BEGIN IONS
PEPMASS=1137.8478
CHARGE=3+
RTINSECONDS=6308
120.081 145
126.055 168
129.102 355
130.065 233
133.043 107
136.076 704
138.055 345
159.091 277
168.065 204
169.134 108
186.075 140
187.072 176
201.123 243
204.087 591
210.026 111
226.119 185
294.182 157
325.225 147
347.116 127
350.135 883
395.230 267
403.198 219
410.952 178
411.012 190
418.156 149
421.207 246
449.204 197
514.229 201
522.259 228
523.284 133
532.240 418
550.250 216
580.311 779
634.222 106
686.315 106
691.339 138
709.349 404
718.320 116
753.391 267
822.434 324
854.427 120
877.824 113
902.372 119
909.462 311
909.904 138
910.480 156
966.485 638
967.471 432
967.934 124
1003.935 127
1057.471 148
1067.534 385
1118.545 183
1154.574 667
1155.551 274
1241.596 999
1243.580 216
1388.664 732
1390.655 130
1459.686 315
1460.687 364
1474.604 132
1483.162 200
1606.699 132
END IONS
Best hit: EGYVTPVKDQGQC(cam)GSC(cam)WAFSSTGSLEGQTFK, confident
Bond coverage: 18 of 30 | Measured neutral mass: 3410.522 Da | Stretches of unproven order: E1-G2, P6-S15, C16-W17, F30-K31
Ions assigned:
y2	294.182
y3	395.230
y4	523.284
y5	580.311
y6	709.349
y7	822.434
y8	909.462
y9	966.485
y10	1067.534
y11	1154.574
y12	1241.596
y13	1388.664
y14	1459.686
b2	187.072
b3	350.135
b4	449.204
b5	550.250
b15	1606.699
y1-H2O	129.102
y6-H2O	691.339
y13-NH3++	686.315
b5-H2O	532.240
b18-NH3++	1003.935
a4	421.207
internal VT	201.123
internal PVK	325.225
internal C(cam)W	347.116
internal C(cam)WA	418.156
immonium F	120.081
immonium C(cam)	133.043
immonium Y	136.076
immonium W	159.091
y14 isotope	1460.687

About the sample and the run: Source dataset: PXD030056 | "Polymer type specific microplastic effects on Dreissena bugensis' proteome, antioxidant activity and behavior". organism=Dreissena rostriformis bugensis. Proteins were subjected to digestion with trypsin. These spectra were measured on Q Exactive HF-X.